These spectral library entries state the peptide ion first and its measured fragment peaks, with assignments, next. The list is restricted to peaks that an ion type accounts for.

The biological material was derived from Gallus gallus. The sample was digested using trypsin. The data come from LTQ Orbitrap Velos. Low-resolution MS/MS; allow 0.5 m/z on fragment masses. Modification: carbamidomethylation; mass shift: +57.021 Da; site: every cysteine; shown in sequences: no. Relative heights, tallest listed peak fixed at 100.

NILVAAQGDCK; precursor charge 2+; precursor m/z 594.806
(200.19,19) a2|(228.02,31) b2|(313.20,12) a3|
(341.14,61) b3|(440.37,28) b4|(461.25,11) y4-H2O|
(479.37,33) y4|(494.35,18) b5-NH3|(511.51,29) b5|
(678.39,71) y6|(710.64,26) b7|(749.42,100) y7|
(830.49,14) y8-H2O|(848.49,65) y8|(849.68,15) y8 isotope|
(961.63,74) y9|(962.82,25) y9 isotope
How sure: very strong

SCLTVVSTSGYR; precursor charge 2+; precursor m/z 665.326
(247.99,10) b2|(338.23,4) y2|(361.14,8) b3|
(395.19,17) y3|(434.18,3) a4|(444.22,13) b4-H2O|
(462.23,8) b4|(482.28,18) y4|(533.36,4) a5|
(543.29,48) b5-H2O|(544.47,8) b5-H2O isotope|(561.27,17) b5|
(562.45,4) b5 isotope|(583.30,27) y5|(584.32,5) y5 isotope|
(670.41,46) y6|(671.41,12) y6 isotope|(729.42,6) b7-H2O|
(730.40,4) b7-H2O isotope|(747.46,9) b7|(769.51,100) y7|
(770.46,25) y7 isotope|(830.42,6) b8-H2O|(848.49,4) b8|
(868.51,23) y8|(869.55,6) y8 isotope|(917.47,5) b9-H2O|
(935.53,4) b9|(969.60,34) y9|(970.56,9) y9 isotope|
(1064.67,3) y10-H2O|(1082.63,18) y10|(1155.72,2) b11
How sure: very strong